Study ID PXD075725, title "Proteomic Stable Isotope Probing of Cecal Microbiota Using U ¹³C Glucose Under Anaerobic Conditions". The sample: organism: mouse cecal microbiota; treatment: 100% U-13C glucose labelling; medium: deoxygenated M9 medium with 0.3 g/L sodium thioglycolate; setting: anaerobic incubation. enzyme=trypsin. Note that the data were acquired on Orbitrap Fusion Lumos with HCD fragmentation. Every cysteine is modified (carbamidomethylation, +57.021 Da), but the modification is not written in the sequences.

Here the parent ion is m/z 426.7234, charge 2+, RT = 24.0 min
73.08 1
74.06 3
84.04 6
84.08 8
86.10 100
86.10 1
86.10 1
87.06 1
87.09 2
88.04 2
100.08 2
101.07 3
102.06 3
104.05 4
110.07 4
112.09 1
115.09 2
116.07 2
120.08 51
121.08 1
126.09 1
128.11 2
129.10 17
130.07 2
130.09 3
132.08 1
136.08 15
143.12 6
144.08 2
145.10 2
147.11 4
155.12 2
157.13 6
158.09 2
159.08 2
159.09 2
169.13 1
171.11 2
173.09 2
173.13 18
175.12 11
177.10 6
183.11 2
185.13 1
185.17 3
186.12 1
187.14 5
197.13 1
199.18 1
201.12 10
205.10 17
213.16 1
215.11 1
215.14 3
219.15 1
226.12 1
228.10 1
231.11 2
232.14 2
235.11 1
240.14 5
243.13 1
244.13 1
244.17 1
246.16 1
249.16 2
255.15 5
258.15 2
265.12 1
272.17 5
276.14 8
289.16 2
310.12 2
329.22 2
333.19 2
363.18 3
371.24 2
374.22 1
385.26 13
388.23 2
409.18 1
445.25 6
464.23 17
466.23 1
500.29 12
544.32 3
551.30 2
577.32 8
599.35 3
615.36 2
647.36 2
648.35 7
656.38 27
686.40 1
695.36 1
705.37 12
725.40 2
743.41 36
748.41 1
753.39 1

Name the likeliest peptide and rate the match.
FGAITMGR (almost certain)

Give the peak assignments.
175.12 (y1+), 232.14 (y2+), 363.18 (y3+), 464.23 (y4+), 577.32 (y5+), 289.16 (y5++), 648.35 (y6+), 705.37 (y7+), 205.10 (b2+), 276.14 (b3+), 158.09 (y1-NH3+), 215.11 (y2-NH3+), 177.10 (a2+), 157.13 (internal AI-CO), 185.13 (internal AI), 187.14 (internal IT-CO), 197.13 (internal IT-H2O), 215.14 (internal IT), 74.06 (imm. T), 86.10 (imm. L/I), 104.05 (imm. M), 112.09 (imm. R-NH3), 120.08 (imm. F)

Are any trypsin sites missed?
The peptide contains none.